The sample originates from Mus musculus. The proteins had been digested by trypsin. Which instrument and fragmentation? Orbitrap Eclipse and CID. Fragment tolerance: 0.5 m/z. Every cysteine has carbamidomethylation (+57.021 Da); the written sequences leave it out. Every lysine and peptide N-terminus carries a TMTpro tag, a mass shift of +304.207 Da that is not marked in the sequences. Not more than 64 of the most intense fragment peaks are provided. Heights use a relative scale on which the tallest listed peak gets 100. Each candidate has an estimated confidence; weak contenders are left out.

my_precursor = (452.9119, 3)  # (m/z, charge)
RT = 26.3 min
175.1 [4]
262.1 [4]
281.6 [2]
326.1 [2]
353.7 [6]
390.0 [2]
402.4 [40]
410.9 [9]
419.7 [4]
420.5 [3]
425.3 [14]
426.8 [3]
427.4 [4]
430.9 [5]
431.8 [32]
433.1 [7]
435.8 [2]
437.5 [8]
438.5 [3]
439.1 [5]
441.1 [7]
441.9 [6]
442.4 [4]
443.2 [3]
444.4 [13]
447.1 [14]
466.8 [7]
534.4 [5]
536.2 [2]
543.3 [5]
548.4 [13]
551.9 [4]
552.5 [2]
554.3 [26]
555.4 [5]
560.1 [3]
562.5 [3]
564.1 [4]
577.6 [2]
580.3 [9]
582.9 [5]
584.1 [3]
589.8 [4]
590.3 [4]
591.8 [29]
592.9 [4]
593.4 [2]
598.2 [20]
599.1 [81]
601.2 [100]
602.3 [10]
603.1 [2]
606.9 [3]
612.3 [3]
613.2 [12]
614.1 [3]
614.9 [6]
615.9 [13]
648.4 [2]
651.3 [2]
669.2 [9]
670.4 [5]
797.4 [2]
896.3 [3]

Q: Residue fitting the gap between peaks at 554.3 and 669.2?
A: Here the gap is 114.9, a match for aspartate (D) with its residue mass of 115.0.

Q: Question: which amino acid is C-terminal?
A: Arginine, written R.

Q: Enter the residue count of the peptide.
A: Number of residues: 8.

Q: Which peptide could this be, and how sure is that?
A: RVQDEYSR (0.99)

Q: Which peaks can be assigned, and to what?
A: y1+ 175.1, y2+ 262.1, y3+ 425.3, y4+ 554.3, y5+ 669.2, y6+ 797.4, b4++ 402.4, b6++ 548.4, b7++ 591.8, parent-H2O+++ 447.1, y4+ M+1 555.4

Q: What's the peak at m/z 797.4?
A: The peak at m/z 797.4 is y6+: the last 6 residues (QDEYSR), charge 1+.

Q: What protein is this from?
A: Synaptic vesicle glycoprotein 2A (Sv2a, Q9JIS5), residues 36 to 43.